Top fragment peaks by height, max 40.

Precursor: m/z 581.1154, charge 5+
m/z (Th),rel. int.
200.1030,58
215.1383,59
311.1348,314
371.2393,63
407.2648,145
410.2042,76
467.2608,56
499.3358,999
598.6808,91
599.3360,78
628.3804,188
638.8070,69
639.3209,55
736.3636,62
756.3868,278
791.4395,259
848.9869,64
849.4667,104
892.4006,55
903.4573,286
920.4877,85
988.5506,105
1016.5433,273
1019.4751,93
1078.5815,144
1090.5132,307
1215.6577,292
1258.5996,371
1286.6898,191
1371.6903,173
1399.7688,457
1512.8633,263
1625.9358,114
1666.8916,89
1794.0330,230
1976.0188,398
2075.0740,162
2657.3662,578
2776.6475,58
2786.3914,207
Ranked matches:
- QAQVVMHDQAPALIIAHSTVYEPVRK: 0.90
Mods: none
Molecular formula: C129H209N37O37S
Calculated mass: 2900.5331 Da
Precursor mass error: +2.6 ppm
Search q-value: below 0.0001
Neutral mass: 2900.541 Da
Residues whose order the peaks leave open: Q1-A2, Q3-A10, S18-V20, P23-K26
Annotated peaks: 499.3358 y(4), 628.3804 y(5), 791.4395 y(6), 1078.5815 y(9), 1215.6577 y(10), 1286.6898 y(11), 1399.7688 y(12), 467.2608 y(12)^3, 1512.8633 y(13), 1625.9358 y(14), 848.9869 y(15)^2, 1794.0330 y(16), 598.6808 y(16)^3, 200.1030 b(2), 638.8070 b(12)^2, 988.5506 y(18)-17^2, 311.1348 b(3)-17, 410.2042 b(4)-17, 639.3209 b(6)-18, 892.4006 b(8)-17, 1019.4751 b(9)-18, 1090.5132 b(10)-18, 1258.5996 b(12)-18, 1371.6903 b(13)-18

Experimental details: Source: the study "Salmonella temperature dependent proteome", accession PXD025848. Taxon: Salmonella enterica subsp. enterica serovar Typhimurium str. 14028S. Sample conditions: strain: 14028s (NCTC 12023); genotype: wild type; material: whole cell lysate; treatment: growth temperature 20 °C; medium: LB medium. Proteolysis: trypsin. What were the spectra measured on? Q Exactive.